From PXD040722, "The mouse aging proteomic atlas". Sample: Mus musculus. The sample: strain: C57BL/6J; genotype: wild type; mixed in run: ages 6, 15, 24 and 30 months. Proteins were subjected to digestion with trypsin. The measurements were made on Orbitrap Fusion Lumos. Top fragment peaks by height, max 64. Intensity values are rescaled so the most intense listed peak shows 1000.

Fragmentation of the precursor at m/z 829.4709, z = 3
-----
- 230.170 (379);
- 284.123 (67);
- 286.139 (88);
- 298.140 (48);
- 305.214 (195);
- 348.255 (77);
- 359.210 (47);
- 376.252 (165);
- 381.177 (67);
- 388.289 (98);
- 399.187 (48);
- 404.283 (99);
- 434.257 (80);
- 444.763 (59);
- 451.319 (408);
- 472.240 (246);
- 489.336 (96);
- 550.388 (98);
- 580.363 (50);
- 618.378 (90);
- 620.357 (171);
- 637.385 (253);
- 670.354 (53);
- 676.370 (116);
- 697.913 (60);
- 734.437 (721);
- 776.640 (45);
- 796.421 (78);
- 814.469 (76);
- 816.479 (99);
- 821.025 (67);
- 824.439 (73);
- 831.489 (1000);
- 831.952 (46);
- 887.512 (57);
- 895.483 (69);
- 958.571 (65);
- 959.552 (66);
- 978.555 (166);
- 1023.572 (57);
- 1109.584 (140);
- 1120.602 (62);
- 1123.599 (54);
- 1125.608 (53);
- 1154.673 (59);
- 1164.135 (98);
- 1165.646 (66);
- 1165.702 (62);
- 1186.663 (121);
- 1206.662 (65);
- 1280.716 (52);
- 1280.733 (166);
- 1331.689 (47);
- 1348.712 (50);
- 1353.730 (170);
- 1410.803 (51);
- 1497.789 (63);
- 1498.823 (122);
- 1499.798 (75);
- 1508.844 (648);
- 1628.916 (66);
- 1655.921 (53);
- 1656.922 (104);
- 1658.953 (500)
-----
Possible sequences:
1. [TMTpro]-ALEK[TMTpro]DDLDFPPGEK[TMTpro] | almost certain, 99%
PTMs: a TMTpro tag on the N-terminus, a TMTpro tag on K4 and a TMTpro tag on K14; Elemental formula: C94[13C]21H183N19[15N]6O34; Calculated mass: 2485.3886 Da; Share of listed intensity explained: 54%; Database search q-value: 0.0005; Species: Mus musculus; Stretches of unproven order: K4-D5, L7-D8
Ions assigned: {"831.49": "y5", "734.44": "y4", "1508.84": "b8", "451.32": "y1", "637.39": "y3", "305.21": "tag ion", "620.36": "y3-NH3", "978.56": "y6", "1280.73": "b6", "376.25": "b1", "1656.92": "b9 isotope", "489.34": "b2", "618.38": "b3", "348.26": "a1", "814.47": "y5-NH3", "381.18": "int. PPGE", "284.12": "int. PGE", "1206.66": "y8", "1165.70": "b5", "1655.92": "b9", "580.36": "y2", "359.21": "y4-NH3^2+"}